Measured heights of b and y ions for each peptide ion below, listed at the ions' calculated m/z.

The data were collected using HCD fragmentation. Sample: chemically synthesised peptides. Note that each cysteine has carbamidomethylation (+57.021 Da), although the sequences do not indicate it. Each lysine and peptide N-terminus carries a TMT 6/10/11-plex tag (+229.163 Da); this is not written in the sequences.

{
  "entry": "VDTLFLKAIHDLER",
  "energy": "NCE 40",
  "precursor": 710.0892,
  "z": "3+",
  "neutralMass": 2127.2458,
  "mz": [175.119, 304.162, 329.239, 335.169, 417.246, 444.266, 532.273, 545.313, 605.859, 638.407, 658.397, 662.401, 669.331, 673.926, 730.468, 735.935, 782.416, 792.477, 798.997, 805.466, 843.001, 853.453, 856.511, 900.514, 913.053, 918.550, 977.574, 1210.711, 1275.808, 1323.795, 1470.863, 1583.947],
  "intensity": [86, 9, 24, 1, 100, 62, 17, 32, 7, 47, 37, 6, 23, 58, 34, 11, 15, 6, 7, 35, 23, 29, 37, 17, 3, 20, 22, 10, 3, 7, 6, 2],
  "label": ["y1", "y2", "b1", "y5(2+)", "y3", "b2", "y4", "b3", "y8(2+)", "b7(2+)", "b4", "y9(2+)", "y5", "b8(2+)", "b9(2+)", "y10(2+)", "y6", "y11(2+)", "b10(2+)", "b5", "y12(2+)", "y7", "b11(2+)", "y13(2+)", "b12(2+)", "b6", "b13(2+)", "y8", "b7", "y9", "y10", "y11"]
}

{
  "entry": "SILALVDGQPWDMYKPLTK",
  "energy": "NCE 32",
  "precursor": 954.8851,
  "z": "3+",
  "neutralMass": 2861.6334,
  "mz": [317.202, 376.276, 430.286, 477.323, 522.863, 543.370, 590.407, 604.394, 614.407, 669.915, 687.460, 727.492, 820.468, 826.560, 868.994, 933.023, 941.587, 961.534, 998.608, 1019.048, 1044.718, 1068.582, 1088.597, 1125.124, 1126.667, 1160.642, 1193.666, 1207.781, 1217.184, 1244.190, 1273.726, 1338.822, 1453.849, 1524.826, 1639.928, 1655.866, 1736.981],
  "intensity": [17, 18, 30, 11, 10, 34, 5, 10, 48, 89, 100, 46, 4, 36, 97, 9, 55, 72, 11, 28, 17, 26, 69, 23, 48, 21, 7, 9, 18, 4, 5, 7, 7, 17, 3, 3, 11],
  "label": ["b1", "y1", "b2", "y2", "y5(2+)", "b3", "y3", "y6(2+)", "b4", "y7(2+)", "y4", "b5", "y9(2+)", "b6", "y10(2+)", "y11(2+)", "b7", "y12(2+)", "b8", "y13(2+)", "y5", "y14(2+)", "b15(2+)", "y15(2+)", "b9", "y16(2+)", "b17(2+)", "y6", "y17(2+)", "b18(2+)", "y18(2+)", "y7", "y8", "b12", "y9", "b13", "y10"]
}

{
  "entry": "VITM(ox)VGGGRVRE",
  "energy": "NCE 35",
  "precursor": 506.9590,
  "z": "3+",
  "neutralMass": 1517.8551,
  "mz": [148.060, 280.169, 304.162, 308.680, 329.239, 365.701, 403.230, 415.236, 539.277, 543.370, 558.823, 559.331, 595.819, 673.374, 690.406, 730.395, 829.464],
  "intensity": [6, 6, 9, 3, 66, 22, 22, 31, 9, 100, 6, 9, 19, 9, 59, 19, 6],
  "label": ["y1", "y4(2+)", "y2", "y5(2+)", "b1", "y7(2+)", "y3", "y8(2+)", "y10(2+)", "b3", "b9(2+)", "y4", "y11(2+)", "y6", "b4", "y7", "y8"]
}